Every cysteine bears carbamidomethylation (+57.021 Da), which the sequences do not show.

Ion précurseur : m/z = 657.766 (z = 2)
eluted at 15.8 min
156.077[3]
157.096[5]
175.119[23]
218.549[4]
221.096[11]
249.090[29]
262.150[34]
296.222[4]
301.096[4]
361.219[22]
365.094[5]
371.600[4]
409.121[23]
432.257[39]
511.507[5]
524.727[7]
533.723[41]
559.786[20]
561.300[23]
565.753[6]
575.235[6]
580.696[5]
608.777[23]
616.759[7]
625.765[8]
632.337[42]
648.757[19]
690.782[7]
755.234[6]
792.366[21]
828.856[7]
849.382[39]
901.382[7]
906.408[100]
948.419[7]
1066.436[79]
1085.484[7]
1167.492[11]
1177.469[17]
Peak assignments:
906.408 → y9
1066.436 → y10
632.337 → y6
533.723 → y10++
849.382 → y8
432.257 → y4
262.150 → y2
249.090 → b2
409.121 → b3
175.119 → y1
561.300 → y5
361.219 → y3
792.366 → y7
648.757 → precursor-H2O++
1167.492 → y11
221.096 → a2
625.765 → precursor-CH4SO++
575.235 → y11-H2O++
Best match: M(+15.99)TCGGCAEAVSR
Estimated probability: 99%
Could also be: none found
PTMs: oxidation on M1 | Molecular formula: C48H83N17O20S3 | Explained intensity: 78% | Bond coverage: 11 of 11 | Source protein: Copper transport protein ATOX1 (ATOX1, O00244) | Residues: 10-21 | Neutral mass: 1313.517 Da

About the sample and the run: The biological material was derived from Homo sapiens. Conditions of this sample: run type: fraction series; strain: Jurkat; material: cell lysate; extract: ubiquitinated peptides (COFRADIC enrichment); method: Q Exactive. Frag. method: HCD.